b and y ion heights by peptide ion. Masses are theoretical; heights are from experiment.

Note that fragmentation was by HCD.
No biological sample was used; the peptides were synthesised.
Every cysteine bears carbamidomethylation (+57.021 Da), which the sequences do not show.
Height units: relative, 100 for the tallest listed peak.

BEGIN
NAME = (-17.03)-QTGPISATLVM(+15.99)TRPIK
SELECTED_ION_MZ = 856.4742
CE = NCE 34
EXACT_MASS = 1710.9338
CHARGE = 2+
     peak_mz       RA (%)          Ion
--------------------------------------
     147.113         16.0          y1+
     213.087          2.0          b2+
     260.197          4.0          y2+
     357.250         27.0          y3+
     367.161         78.0          b4+
     480.245         93.0          b5+
     487.297          3.0         y8++
     513.351         18.0          y4+
     537.821          8.0         y9++
     567.277         57.0          b6+
     573.339          5.0        y10++
     614.398         33.0          y5+
     616.855         23.0        y11++
     638.314          6.0          b7+
     721.924          7.0        y13++
     739.362         18.0          b8+
     750.434          6.0        y14++
     761.434         54.0          y6+
     860.502         70.0          y7+
     951.515          2.0         b10+
     973.586         54.0          y8+
    1074.634         72.0          y9+
    1145.671         58.0         y10+
    1232.703        100.0         y11+
    1345.787          6.0         y12+
    1355.699          4.0         b13+
    1565.836          2.0         b15+
END

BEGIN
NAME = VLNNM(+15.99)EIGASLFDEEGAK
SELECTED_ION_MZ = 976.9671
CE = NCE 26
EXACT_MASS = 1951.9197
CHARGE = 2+
     peak_mz       RA (%)          Ion
--------------------------------------
     147.113          3.0          y1+
     213.160          6.0          b2+
     218.150          2.0          y2+
     275.171         10.0          y3+
     327.203          5.0          b3+
     404.214          7.0          y4+
     441.246          5.0          b4+
     533.257          9.0          y5+
     588.281          8.0          b5+
     648.284         12.0          y6+
     717.324         12.0          b6+
     756.848          2.0        y14++
     795.352         18.0          y7+
     813.869          4.0        y15++
     830.408         10.0          b7+
     870.891         10.0        y16++
     887.429          3.0          b8+
     908.436         12.0          y8+
     927.433          5.0        y17++
     958.466          5.0          b9+
     995.468         31.0          y9+
    1045.498          1.0         b10+
    1066.505         15.0         y10+
    1123.527        100.0         y11+
    1236.611         30.0         y12+
    1305.651          2.0         b12+
    1365.653         18.0         y13+
    1512.689          7.0         y14+
    1626.732          5.0         y15+
    1740.775          2.0         y16+
END

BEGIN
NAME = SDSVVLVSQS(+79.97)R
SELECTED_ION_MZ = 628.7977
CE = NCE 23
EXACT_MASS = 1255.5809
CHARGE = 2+
     peak_mz       RA (%)          Ion
--------------------------------------
     175.119          5.0          y1+
     203.066         10.0          b2+
     290.098         19.0          b3+
     389.167         34.0          b4+
     434.718          7.0         y7++
     488.235         38.0          b5+
     527.768         14.0         y9++
     557.208         49.0          y4+
     601.319         35.0          b6+
     656.276         36.0          y5+
     700.388         14.0          b7+
     769.360        100.0          y6+
     868.429         91.0          y7+
     967.497          8.0          y8+
    1054.529          8.0          y9+
END

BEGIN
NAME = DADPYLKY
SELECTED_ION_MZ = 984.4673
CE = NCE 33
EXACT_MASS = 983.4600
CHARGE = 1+
     peak_mz       RA (%)          Ion
--------------------------------------
     187.071          7.0          b2+
     302.098         31.0          b3+
     310.176         77.0          y2+
     399.151         88.0          b4+
     423.260         33.0          y3+
     562.214         67.0          b5+
     586.324          7.0          y4+
     675.298         52.0          b6+
     683.376        100.0          y5+
     798.403          5.0          y6+
     803.393          2.0          b7+
     869.440          3.0          y7+
END

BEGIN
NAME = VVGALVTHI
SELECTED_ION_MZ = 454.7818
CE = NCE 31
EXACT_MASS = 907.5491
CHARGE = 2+
     peak_mz       RA (%)          Ion
--------------------------------------
     132.102          4.0          y1+
     199.144         37.0          b2+
     256.166         15.0          b3+
     269.161         73.0          y2+
     327.203          3.0          b4+
     370.208         54.0          y3+
     405.248          4.0         y8++
     440.287          2.0          b5+
     469.277         21.0          y4+
     582.361         16.0          y5+
     653.398          6.0          y6+
     710.420        100.0          y7+
     809.488         18.0          y8+
END

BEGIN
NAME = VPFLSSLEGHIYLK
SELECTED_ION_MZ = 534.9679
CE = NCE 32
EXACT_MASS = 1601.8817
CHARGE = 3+
     peak_mz       RA (%)          Ion
--------------------------------------
     147.113         61.2          y1+
     197.128         38.8          b2+
     260.197         32.7          y2+
     337.205         14.3         y5++
     344.197         14.3          b3+
     365.716         26.5         y6++
     423.260         49.0          y3+
     430.237         12.2         y7++
     457.281          4.1          b4+
     486.779         20.4         y8++
     530.295         40.8         y9++
     534.280         16.3        b10++
     536.344         30.6          y4+
     573.811         98.0        y10++
     590.822          8.2        b11++
     630.353        100.0        y11++
     631.345         26.5          b6+
     672.353          2.0        b12++
     673.403         18.4          y5+
     703.888         63.3        y12++
     730.425         73.5          y6+
     752.414         30.6        y13++
     859.467         65.3          y7+
     972.551         28.6          y8+
    1059.583         34.7          y9+
    1067.552          2.0         b10+
    1146.615         81.6         y10+
    1259.699         16.3         y11+
    1406.768          4.1         y12+
END